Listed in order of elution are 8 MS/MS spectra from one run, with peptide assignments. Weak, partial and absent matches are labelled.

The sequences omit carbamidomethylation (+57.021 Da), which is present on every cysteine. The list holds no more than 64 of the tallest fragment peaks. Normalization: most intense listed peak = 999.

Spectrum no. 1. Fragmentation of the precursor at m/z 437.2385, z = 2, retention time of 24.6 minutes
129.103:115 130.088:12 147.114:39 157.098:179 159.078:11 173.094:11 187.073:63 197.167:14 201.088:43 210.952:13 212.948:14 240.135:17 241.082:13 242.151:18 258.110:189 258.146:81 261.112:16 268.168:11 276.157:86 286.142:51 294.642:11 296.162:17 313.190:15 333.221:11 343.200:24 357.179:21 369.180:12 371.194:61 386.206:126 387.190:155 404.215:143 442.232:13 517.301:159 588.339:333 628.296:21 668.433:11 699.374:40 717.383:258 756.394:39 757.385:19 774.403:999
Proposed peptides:
1. VGEAIQEK	99%
Formula: C37H64N10O14
Cleavages seen: 7 of 7
Marked peaks:
y7+ 774.403
y5+ 588.339
y6+ 717.383
internal-QE 258.110
b2+ 157.098
y4+ 517.301
y3-NH3+ 387.190
y3+ 404.215
y3-H2O+ 386.206
a2+ 129.103
y2+ 276.157
a3+ 258.146
internal-GE 187.073
internal-IQE 371.194
b3+ 286.142
internal-EA 201.088
y6-H2O+ 699.374
y7-H2O+ 756.394
y1+ 147.114
b4+ 357.179
internal-IQ 242.151
internal-AIQ 313.190
internal-EAIQ 442.232
y1-NH3+ 130.088
internal-GE-CO 159.078
internal-EA-CO 173.094

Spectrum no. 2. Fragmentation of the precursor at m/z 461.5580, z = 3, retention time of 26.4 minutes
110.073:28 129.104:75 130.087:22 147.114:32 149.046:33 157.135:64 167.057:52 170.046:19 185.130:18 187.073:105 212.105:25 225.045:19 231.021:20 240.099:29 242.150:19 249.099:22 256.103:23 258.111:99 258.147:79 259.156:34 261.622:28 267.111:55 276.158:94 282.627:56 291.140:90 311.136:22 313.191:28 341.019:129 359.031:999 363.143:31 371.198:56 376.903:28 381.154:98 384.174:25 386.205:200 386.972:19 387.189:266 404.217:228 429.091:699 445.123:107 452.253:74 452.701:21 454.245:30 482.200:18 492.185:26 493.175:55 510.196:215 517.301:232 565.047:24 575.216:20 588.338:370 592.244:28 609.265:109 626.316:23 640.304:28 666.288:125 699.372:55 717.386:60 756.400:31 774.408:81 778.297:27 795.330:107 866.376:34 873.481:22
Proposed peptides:
1. NQ[+0.9840]HEVGEAIQEK	50%
2. N[+0.9840]QHEVGEAIQEK	45%
Same sequence; the site is what is uncertain.
Protein's organism: Homo sapiens
Marked peaks (best match):
y5+ 588.338
y3-NH3+ 387.189
y4+ 517.301
y3+ 404.217
b4+ 510.196
y3-H2O+ 386.205
b6+ 666.288
b5+ 609.265
b7+ 795.330
internal-GE 187.073
internal-QE 258.111
b3+ 381.154
y2+ 276.158
y7+ 774.408
y2-H2O+ 258.147
y1-H2O+ 129.104
internal-AI-CO 157.135
y6+ 717.386
internal-IQE 371.198
internal-Q[+0.9840]H 267.111
b4-NH3+ 493.175
y6-H2O+ 699.372
y4++ 259.156
b8+ 866.376
y1+ 147.114
y7-H2O+ 756.400
b3-H2O+ 363.143
internal-QE-H2O 240.099
b5-NH3+ 592.244
immonium H 110.073
internal-AIQ 313.191
b7-NH3+ 778.297
b4-H2O+ 492.185
y1-NH3+ 130.087
y8+ 873.481
internal-IQ 242.150
internal-AI 185.130
a4+ 482.200

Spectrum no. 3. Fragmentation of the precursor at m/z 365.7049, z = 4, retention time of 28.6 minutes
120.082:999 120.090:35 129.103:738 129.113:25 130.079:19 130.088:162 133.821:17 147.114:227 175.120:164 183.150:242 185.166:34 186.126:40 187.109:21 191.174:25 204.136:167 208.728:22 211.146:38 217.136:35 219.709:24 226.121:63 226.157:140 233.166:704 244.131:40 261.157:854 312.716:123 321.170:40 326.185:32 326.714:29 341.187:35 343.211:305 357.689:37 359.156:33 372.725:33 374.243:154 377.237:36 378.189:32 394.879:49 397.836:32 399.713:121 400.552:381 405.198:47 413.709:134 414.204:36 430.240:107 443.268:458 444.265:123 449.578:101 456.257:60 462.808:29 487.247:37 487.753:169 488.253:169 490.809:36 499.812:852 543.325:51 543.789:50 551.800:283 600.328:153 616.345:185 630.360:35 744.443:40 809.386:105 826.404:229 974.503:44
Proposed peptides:
1. LFPKDDKGNAIGGK	99%
Formula: C65H106N18O20
Cleavages seen: 11 of 13
Protein's organism: Homo sapiens
Marked peaks:
immonium F 120.082
b2+ 261.157
y1-H2O+ 129.103
a2+ 233.166
b11+++ 400.552
y11++ 551.800
y1+ 147.114
y7+ 616.345
internal-FPKD 488.253
y10++ 487.753
y2+ 204.136
y1-NH3+ 130.088
y4+ 374.243
b11++ 600.328
internal-PK 226.157
y9++ 430.240
y13+++ 449.578
b10++ 543.789
y10+ 974.503
y3-NH3+ 244.131
y8+ 744.443
y2-H2O+ 186.126
internal-PKD 341.187
y8++ 372.725
internal-KDD 359.156
y2-NH3+ 187.109

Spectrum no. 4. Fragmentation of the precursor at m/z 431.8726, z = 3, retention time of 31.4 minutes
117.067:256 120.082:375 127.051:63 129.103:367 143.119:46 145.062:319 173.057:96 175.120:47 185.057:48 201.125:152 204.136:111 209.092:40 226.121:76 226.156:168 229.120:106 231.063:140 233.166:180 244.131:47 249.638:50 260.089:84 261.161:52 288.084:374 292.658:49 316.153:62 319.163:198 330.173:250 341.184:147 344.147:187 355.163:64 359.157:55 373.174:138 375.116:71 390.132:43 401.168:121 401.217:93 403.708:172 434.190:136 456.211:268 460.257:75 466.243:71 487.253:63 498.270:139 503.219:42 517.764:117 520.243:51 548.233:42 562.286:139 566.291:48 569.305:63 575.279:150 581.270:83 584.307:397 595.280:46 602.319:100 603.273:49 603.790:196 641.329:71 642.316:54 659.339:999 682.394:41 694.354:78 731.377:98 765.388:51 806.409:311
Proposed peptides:
1. SGDDLFPKDDKG	99%
Formula: C55H84N14O22
Cleavages seen: 10 of 11
Protein's organism: Homo sapiens
Marked peaks:
y6+ 659.339
internal-PKDDK 584.307
immonium F 120.082
internal-GDD 288.084
b2+ 145.062
y7+ 806.409
internal-PKDD 456.211
a2+ 117.067
y6++ 330.173
y3+ 319.163
y11++ 603.790
internal-DDL 344.147
internal-LF-CO 233.166
y7++ 403.708
internal-PK 226.156
internal-DL-CO 201.125
y10++ 575.279
internal-PKD 341.184
internal-DD 231.063
y5+ 562.286
y4+ 434.190
internal-GDDL 401.168
y9++ 517.764
y2+ 204.136
internal-DL 229.120
internal-GD 173.057
b3+ 260.089
y6-H2O+ 641.329
b4+ 375.116
b2-H2O+ 127.051
internal-KDDK 487.253
internal-KDD 359.157
y6-NH3+ 642.316
internal-LF 261.161
internal-KD 244.131
y11-NH3++ 595.280
Probable second peptide in the scan: VAIDAGYR (2+), giving y1+ 175.120, y4+ 466.243, y5+ 581.270, y6+ 694.354, y7+ 765.388

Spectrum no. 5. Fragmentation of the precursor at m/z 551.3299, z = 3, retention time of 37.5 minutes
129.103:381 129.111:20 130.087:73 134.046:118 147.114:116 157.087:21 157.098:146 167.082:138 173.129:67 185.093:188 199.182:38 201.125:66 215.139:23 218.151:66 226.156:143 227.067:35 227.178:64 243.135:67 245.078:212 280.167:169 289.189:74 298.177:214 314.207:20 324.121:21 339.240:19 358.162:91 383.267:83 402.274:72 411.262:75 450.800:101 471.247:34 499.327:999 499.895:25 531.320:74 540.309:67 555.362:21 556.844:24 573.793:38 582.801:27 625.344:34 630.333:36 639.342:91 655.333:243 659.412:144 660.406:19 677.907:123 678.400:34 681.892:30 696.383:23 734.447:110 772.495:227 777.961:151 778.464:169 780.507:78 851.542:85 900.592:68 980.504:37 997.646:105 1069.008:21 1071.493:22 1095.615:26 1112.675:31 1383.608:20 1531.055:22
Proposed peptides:
1. PSLLEDPKIKEIAAK	99%
Formula: C75H130N18O23
Cleavages seen: 14 of 14
Marked peaks:
y9++ 499.327
y1-H2O+ 129.103
b6+ 655.333
y7+ 772.495
b3+ 298.177
internal-ED 245.078
b2+ 185.093
y14++ M+1 778.464
b3-H2O+ 280.167
y14++ 777.961
a2+ 157.098
y6+ 659.412
internal-PK 226.156
b2-H2O+ 167.082
y12++ 677.907
y1+ 147.114
y13++ 734.447
y9+ 997.646
y8++ 450.800
internal-LED 358.162
a4+ 383.267
b4+ 411.262
y5+ 531.320
y3+ 289.189
y1-NH3+ 130.087
y4+ 402.274
y8+ 900.592
b5+ 540.309
internal-LE 243.135
y2-NH3+ 201.125
y2+ 218.151
internal-LL 227.178
internal-LL-CO 199.182
internal-ED-H2O 227.067
internal-LLED 471.247
y10+ 1112.675
y10++ 556.844
internal-LE-CO 215.139
internal-SLL 314.207
internal-PKI 339.240

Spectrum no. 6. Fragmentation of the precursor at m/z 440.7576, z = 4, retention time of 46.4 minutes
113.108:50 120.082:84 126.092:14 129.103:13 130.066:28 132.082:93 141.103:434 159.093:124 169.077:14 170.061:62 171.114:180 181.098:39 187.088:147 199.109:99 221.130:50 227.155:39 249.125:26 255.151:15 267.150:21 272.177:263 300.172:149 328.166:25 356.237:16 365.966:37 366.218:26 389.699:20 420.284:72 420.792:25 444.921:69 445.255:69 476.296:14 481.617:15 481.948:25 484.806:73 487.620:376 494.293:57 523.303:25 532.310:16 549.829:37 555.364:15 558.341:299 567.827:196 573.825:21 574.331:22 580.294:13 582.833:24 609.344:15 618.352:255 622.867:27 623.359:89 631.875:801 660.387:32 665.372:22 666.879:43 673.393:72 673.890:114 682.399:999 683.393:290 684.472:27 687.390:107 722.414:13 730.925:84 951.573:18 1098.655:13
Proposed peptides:
1. LWPTFFERPLVRKA	90%
Formula: C86H130N22O18
Cleavages seen: 6 of 13
Protein's organism: Homo sapiens
Marked peaks:
y11++ 682.399
y10++ 631.875
y12+++ 487.620
y9++ 558.341
a2+ 272.177
internal-PT-CO 171.114
b2+ 300.172
immonium W 159.093
y11-NH3++ 673.890
internal-PT 199.109
y10-NH3++ 623.359
y12++ 730.925
immonium F 120.082
y8++ 484.806
y7++ 420.284
y11-H2O++ 673.393
internal-TF-CO 221.130
internal-PT-H2O 181.098
y12++++ 365.966
y9-NH3++ 549.829
y10-H2O++ 622.867
y12++++ M+1 366.218
internal-TF 249.125
y8-NH3+ 951.573
y8-NH3++ 476.296
internal-FFER 580.294
y12-NH3++ 722.414
y9-NH3+ 1098.655

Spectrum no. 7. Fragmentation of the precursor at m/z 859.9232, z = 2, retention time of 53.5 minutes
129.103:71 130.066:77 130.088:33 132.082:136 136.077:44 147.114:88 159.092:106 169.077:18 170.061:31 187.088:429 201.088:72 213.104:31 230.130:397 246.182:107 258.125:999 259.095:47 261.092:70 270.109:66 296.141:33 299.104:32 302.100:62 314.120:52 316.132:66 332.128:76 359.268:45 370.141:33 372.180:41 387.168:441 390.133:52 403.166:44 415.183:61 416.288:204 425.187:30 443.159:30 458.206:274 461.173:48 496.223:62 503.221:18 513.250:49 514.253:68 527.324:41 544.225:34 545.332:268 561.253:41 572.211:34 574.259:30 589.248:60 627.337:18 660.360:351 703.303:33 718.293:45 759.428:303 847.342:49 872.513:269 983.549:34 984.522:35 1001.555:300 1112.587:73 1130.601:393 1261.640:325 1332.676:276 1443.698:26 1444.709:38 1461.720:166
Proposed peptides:
1. AWEAMEELVDEGLVK	99%
Formula: C76H119N17O26S
Cleavages seen: 13 of 14
Marked peaks:
b2+ 258.125
b3+ 387.168
a2+ 230.130
y10+ 1130.601
y6+ 660.360
y11+ 1261.640
y7+ 759.428
y9+ 1001.555
y12+ 1332.676
b4+ 458.206
y8+ 872.513
y5+ 545.332
y4+ 416.288
y13+ 1461.720
y2+ 246.182
immonium W 159.092
y1+ 147.114
internal-EAM 332.128
y10-H2O+ 1112.587
internal-EA 201.088
y1-H2O+ 129.103
internal-ME 261.092
internal-WE 316.132
internal-DEG 302.100
internal-DEGL 415.183
b5+ 589.248
internal-MEE 390.133
internal-EAM-H2O 314.120
internal-EAME 461.173
internal-EE 259.095
b6+ 718.293
y3+ 359.268
internal-EEL 372.180
y5-H2O+ 527.324
a5+ 561.253
y13-H2O+ M+1 1444.709
y9-NH3+ 984.522
y9-H2O+ 983.549
y1-NH3+ 130.088
y13-H2O+ 1443.698
internal-MEEL 503.221

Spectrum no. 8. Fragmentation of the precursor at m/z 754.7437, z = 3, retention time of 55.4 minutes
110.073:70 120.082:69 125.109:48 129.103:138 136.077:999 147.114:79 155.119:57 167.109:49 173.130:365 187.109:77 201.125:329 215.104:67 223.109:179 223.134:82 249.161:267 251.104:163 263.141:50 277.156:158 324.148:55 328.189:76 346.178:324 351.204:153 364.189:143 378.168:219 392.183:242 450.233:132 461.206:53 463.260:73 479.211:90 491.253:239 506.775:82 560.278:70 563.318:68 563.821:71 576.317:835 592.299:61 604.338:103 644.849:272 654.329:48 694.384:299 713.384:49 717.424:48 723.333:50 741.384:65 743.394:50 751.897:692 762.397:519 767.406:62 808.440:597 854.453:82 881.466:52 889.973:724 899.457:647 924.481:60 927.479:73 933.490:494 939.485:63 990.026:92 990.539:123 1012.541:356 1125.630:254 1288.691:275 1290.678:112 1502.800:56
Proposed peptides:
1. [+42.0106]-LKLSYLDVYLIHWPQGFK	80%
2. LK[+42.0106]LSYLDVYLIHWPQGFK	10%
Same sequence; the site is what is uncertain.
Marked peaks (best match):
immonium Y 136.077
y5+ 576.317
y14++ 889.973
y12++ 751.897
y7+ 899.457
y13++ 808.440
y6+ 762.397
y15++ 933.490
internal-LS-CO 173.130
y8+ 1012.541
internal-LS 201.125
internal-LSY-H2O 346.178
y11++ 694.384
y10+ 1288.691
y10++ 644.849
y9+ 1125.630
internal-YLD 392.183
internal-YLDV 491.253
internal-DVY 378.168
internal-SY-CO 223.109
internal-SY 251.104
y2-NH3+ 277.156
y3+ 351.204
internal-LSY 364.189
y1-H2O+ 129.103
y7++ 450.233
y16++ 990.026
y8++ 506.775
y1+ 147.114
internal-DV-CO 187.109
internal-LDV 328.189
y9++ M+1 563.821
immonium H 110.073
immonium F 120.082
y9++ 563.318
internal-DV 215.104
y15-H2O++ 924.481
y12+ 1502.800
internal-HW 324.148
y14-NH3++ 881.466
internal-VY 263.141

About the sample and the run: Species sampled: Homo sapiens. Fragmentation mode: HCD.